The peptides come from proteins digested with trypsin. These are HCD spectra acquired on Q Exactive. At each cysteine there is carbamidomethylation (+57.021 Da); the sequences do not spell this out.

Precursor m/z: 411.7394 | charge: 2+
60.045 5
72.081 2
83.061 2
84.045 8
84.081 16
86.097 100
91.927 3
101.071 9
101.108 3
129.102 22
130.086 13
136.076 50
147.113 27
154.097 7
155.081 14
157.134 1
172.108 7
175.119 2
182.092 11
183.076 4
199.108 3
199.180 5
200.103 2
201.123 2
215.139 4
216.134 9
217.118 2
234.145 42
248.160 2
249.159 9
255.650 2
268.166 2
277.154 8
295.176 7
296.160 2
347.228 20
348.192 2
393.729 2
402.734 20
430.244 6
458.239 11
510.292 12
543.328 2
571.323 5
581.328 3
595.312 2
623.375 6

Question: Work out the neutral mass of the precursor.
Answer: 821.464 Da, i.e. (m/z − 1.00728) × 2.

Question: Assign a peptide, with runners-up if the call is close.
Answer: QALYLSK (very high)

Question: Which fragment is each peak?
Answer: imm S at 60.045 | imm Q-NH3 at 84.045 | imm K-NH3 at 84.081 | imm L/I at 86.097 | a1+ at 101.071 | imm K at 101.108 | y1-H2O+ at 129.102 | y1-NH3+ at 130.086 | imm Y at 136.076 | y1+ at 147.113 | a2+ at 172.108 | b2-H2O+ at 182.092 | b2-NH3+ at 183.076 | b2+ at 200.103 | int(LS) at 201.123 | y2-H2O+ at 216.134 | y2-NH3+ at 217.118 | y2+ at 234.145 | int(LY-CO) at 249.159 | y4++ at 255.650 | int(LY) at 277.154 | b3-H2O+ at 295.176 | b3-NH3+ at 296.160 | y3+ at 347.228 | int(ALY) at 348.192 | precursor-H2O++ at 402.734 | b4-H2O+ at 458.239 | y4+ at 510.292 | b5-H2O+ at 571.323 | y5+ at 623.375

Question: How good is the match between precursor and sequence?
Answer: Error -0.6 ppm vs. calculated m/z 411.7396.